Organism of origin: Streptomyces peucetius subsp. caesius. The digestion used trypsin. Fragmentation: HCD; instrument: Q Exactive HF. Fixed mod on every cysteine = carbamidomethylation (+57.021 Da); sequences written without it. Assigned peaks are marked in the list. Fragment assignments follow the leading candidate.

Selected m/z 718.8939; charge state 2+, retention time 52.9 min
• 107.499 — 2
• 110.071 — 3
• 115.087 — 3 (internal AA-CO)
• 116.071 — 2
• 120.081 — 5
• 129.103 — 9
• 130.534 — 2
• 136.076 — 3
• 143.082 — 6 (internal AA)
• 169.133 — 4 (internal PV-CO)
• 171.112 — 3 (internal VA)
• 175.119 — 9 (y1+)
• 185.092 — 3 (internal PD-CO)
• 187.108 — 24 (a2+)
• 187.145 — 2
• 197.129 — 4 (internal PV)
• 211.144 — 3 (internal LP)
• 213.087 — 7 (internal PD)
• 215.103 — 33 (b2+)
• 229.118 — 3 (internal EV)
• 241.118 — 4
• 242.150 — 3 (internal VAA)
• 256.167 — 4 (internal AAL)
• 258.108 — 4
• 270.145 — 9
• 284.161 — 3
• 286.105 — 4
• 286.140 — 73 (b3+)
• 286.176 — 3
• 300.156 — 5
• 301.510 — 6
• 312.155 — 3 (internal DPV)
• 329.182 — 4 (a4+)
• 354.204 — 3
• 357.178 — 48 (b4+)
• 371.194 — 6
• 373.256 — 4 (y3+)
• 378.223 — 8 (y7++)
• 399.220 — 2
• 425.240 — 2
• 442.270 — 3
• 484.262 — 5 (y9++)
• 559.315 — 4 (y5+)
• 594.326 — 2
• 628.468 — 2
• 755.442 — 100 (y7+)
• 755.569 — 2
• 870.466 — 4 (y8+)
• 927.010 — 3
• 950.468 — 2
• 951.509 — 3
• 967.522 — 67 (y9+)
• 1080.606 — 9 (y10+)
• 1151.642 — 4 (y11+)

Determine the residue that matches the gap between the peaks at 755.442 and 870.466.
Between the peaks lies a gap of 115.024, matching aspartate (D), for which the residue mass is 115.027.

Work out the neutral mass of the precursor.
The expression (m/z − 1.00728) × 2 evaluates to 1435.773 Da.

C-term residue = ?
R (arginine).

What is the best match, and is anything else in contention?
DVAALPDPVGEVVR (0.99)

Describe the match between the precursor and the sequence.
The calculated m/z is 718.8908, so the error is +4.3 ppm.

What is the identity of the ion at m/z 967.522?
m/z 967.522, ion y9+, the last 9 residues (PDPVGEVVR), charge 1+.

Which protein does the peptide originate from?
Gamma-glutamyl phosphate reductase (proA, A0ABY6I536), residues 96 to 109.